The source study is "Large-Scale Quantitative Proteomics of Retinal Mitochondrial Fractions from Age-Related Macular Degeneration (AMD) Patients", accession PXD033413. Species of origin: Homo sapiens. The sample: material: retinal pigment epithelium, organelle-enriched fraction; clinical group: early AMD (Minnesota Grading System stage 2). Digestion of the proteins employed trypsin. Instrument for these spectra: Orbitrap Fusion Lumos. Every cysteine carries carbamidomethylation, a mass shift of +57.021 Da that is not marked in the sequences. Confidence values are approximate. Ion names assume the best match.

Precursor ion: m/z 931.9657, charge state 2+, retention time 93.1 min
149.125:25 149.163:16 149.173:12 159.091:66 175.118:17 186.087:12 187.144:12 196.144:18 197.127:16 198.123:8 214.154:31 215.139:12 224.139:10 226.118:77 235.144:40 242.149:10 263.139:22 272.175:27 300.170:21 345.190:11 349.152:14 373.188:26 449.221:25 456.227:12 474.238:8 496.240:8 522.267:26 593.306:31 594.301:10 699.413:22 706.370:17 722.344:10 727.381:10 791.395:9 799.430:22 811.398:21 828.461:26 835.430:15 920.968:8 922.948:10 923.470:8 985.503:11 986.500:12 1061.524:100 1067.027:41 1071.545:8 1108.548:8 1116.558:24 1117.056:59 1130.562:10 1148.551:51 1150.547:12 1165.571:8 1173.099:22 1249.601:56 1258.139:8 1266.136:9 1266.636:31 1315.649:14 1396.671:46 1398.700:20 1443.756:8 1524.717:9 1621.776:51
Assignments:
175.118: y1
522.267: y4
593.306: y5
722.344: y6
835.430: y7
1061.524: y9
1148.551: y10
1249.601: y11
1396.671: y12
1524.717: y13
1621.776: y14
811.398: y14++
242.149: b2
1130.562: y10-H2O
224.139: b2-H2O
214.154: a2
922.948: precursor-H2O++
373.188: int PQF
Interpretation: QLPQFTSPELEAPYSR
ID confidence: confident
Other candidates: none in contention
Monoisotopic mass: 1861.9210 Da
Matched intensity: 37%
Bond coverage: 11 of 15
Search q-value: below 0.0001
Source protein: Vacuolar fusion protein MON1 homolog B (MON1B, Q7L1V2)
Position in protein: 426-441
Organism: Homo sapiens
Residues the ladder does not order: Q1-L2, P8-E9, P13-S15